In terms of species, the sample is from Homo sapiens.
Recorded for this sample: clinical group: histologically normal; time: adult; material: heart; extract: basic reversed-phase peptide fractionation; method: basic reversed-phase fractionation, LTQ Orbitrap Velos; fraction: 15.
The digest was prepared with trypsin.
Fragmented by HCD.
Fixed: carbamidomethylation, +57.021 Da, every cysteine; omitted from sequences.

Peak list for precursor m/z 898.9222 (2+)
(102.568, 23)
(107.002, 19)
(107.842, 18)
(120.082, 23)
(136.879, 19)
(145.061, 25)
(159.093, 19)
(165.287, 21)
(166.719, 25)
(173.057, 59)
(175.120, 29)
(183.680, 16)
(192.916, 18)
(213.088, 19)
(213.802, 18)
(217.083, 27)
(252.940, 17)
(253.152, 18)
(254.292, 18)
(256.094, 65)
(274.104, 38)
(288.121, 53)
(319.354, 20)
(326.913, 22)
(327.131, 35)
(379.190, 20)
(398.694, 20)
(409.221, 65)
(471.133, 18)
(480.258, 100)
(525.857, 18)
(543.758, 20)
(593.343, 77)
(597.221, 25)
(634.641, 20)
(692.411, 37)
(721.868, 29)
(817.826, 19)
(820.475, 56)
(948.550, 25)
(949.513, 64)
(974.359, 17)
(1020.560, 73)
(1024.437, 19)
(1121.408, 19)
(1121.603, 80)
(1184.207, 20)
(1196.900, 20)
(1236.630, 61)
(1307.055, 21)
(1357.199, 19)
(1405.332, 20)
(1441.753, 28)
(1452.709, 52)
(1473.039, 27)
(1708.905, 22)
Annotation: 120.08 imm F | 145.06 a1 | 173.06 b1 | 175.12 y1 | 217.08 int(DT) | 256.09 b2-H2O | 274.10 b2 | 288.12 int(TAD) | 327.13 b3-H2O | 409.22 y3 | 480.26 y4 | 593.34 y5 | 692.41 y6 | 820.48 y7 | 949.51 y8 | 1020.56 y9 | 1121.60 y10 | 1236.63 y11 | 1452.71 y13
Likeliest peptide: [Carbamyl]-ETADTDTAEQVIASFR
Match confidence: 0.99
Calculated monoisotopic mass: 1795.8224 Da; Precursor mass error: +4.1 ppm; Backbone bonds with an ion: 13 of 15; Protein match: Alpha-actinin-2 (ACTN2, P35609); Protein positions: 821-836; Protein's organism: Homo sapiens